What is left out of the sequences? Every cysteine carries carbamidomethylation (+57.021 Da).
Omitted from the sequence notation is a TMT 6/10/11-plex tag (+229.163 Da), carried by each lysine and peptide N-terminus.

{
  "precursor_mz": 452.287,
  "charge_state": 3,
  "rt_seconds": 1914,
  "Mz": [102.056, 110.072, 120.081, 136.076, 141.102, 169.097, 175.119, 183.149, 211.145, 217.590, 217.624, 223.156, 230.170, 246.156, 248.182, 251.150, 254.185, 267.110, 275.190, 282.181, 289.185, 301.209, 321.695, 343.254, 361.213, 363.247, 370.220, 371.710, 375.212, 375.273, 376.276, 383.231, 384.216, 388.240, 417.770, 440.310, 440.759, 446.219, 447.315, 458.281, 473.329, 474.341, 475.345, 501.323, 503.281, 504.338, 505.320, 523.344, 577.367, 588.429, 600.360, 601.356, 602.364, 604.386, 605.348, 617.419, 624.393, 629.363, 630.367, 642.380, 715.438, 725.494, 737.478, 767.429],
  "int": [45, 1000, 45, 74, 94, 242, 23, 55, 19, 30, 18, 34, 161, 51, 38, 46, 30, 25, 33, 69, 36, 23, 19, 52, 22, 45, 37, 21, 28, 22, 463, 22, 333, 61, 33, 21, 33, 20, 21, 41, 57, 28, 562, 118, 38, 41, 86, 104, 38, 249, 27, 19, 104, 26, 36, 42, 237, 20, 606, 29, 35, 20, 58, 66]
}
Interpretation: ASLEHLVK (confident)
Modifications: only the fixed ones
Share of listed intensity explained: 65%
Organism: Rattus norvegicus
Order not shown by the fragments: none
Assigned peaks:
376.276 y1+
475.345 y2+
588.429 y3+
725.494 y4+
363.247 y4++
301.209 b1+
388.240 b2+
501.323 b3+
630.367 b4+
767.429 b5+
384.216 b5++
440.759 b6++
375.212 b5-H2O++
473.329 a3+
223.156 int. HL-CO
251.150 int. HL
267.110 int. EH
102.056 imm. E
110.072 imm. H
230.170 whole tag

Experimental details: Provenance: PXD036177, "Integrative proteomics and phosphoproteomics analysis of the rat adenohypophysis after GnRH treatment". Sample species: Rattus norvegicus. Conditions of this sample: material: adenohypophysis; multiplexed conditions: negative control and GnRH (gonadorelin) treated. The protease here was trypsin. How were the spectra acquired? On Q Exactive HF, using HCD.